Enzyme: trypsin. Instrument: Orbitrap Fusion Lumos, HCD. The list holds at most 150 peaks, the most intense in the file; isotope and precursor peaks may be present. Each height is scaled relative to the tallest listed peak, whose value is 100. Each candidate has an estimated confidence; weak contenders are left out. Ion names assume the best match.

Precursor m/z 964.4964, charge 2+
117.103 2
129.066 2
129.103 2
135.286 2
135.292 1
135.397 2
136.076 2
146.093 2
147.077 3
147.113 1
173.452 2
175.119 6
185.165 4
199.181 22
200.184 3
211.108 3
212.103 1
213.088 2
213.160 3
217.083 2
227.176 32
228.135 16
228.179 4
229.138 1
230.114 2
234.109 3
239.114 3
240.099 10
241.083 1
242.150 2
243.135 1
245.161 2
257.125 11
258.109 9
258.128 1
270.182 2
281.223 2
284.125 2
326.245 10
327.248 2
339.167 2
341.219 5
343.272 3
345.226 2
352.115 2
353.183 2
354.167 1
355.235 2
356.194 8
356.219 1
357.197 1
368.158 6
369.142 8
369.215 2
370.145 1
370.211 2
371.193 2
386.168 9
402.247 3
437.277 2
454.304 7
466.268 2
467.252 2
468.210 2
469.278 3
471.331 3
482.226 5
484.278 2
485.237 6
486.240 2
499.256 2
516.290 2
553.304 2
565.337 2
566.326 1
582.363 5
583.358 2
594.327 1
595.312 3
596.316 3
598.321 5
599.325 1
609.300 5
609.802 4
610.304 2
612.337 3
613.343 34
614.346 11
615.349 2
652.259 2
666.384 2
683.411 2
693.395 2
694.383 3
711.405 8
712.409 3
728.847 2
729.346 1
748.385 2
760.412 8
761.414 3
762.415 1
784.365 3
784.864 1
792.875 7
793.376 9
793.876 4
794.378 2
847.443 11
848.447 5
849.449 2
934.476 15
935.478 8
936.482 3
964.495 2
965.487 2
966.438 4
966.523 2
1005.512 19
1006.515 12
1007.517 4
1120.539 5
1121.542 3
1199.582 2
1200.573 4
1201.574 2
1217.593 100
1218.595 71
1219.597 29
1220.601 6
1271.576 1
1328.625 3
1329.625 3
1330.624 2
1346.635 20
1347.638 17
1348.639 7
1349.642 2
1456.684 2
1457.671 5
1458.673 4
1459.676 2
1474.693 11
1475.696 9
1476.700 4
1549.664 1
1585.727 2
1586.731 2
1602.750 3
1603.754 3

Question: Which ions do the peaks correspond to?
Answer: 175.119 is y1, 345.226 is y3, 402.247 is y4, 516.290 is y5, 613.343 is y6, 760.412 is y7, 847.443 is y8, 934.476 is y9, 1005.512 is y10, 1120.539 is y11, 1217.593 is y12, 609.300 is y12++, 1346.635 is y13, 1474.693 is y14, 1602.750 is y15, 227.176 is b2, 326.245 is b3, 454.304 is b4, 582.363 is b5, 711.405 is b6, 596.316 is y6-NH3, 1199.582 is y12-H2O, 1200.573 is y12-NH3, 1328.625 is y13-H2O, 1456.684 is y14-H2O, 1457.671 is y14-NH3, 728.847 is y14-H2O++, 1585.727 is y15-NH3, 792.875 is y15-H2O++, 437.277 is b4-NH3, 565.337 is b5-NH3, 693.395 is b6-H2O, 694.383 is b6-NH3, 199.181 is a2, 683.411 is a6, 964.495 is precursor++, 185.165 is int LV-CO, 212.103 is int PN, 213.088 is int PD, 213.160 is int LV, 228.135 is int VQ, 230.114 is int QE-CO, 240.099 is int QE-H2O, 257.125 is int QQ, 258.109 is int QE, 284.125 is int PDA, 341.219 is int LVQ, 356.194 is int VQQ, 368.158 is int QQE-H2O, 386.168 is int QQE, 469.278 is int LVQQ, 485.237 is int VQQE, 200.184 is a2 isotope, 228.179 is b2 isotope, 229.138 is int VQ isotope, 258.128 is int QQ isotope, 327.248 is b3 isotope, 357.197 is int VQQ isotope, 486.240 is int VQQE isotope, 609.802 is y12++ isotope, 610.304 is y12++ 2nd isotope, 614.346 is y6 isotope, 615.349 is y6 2nd isotope, 712.409 is b6 isotope, 729.346 is y14-H2O++ isotope, 761.414 is y7 isotope, 762.415 is y7 2nd isotope, 793.376 is y15-H2O++ isotope, 793.876 is y15-H2O++ 2nd isotope, 794.378 is y15-H2O++ 3rd isotope, 848.447 is y8 isotope, 849.449 is y8 2nd isotope, 935.478 is y9 isotope, 936.482 is y9 2nd isotope, 1006.515 is y10 isotope, 1007.517 is y10 2nd isotope, 1121.542 is y11 isotope, 1201.574 is y12-NH3 isotope, 1218.595 is y12 isotope, 1219.597 is y12 2nd isotope, 1220.601 is y12 3rd isotope, 1329.625 is y13-H2O isotope, 1330.624 is y13-H2O 2nd isotope, 1347.638 is y13 isotope, 1348.639 is y13 2nd isotope, 1349.642 is y13 3rd isotope, 1458.673 is y14-NH3 isotope, 1459.676 is y14-NH3 2nd isotope, 1475.696 is y14 isotope, 1476.700 is y14 2nd isotope, 1586.731 is y15-NH3 isotope, 1603.754 is y15 isotope

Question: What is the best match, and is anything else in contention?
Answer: LLVQQEPDASSFPNGGIR [fairly high]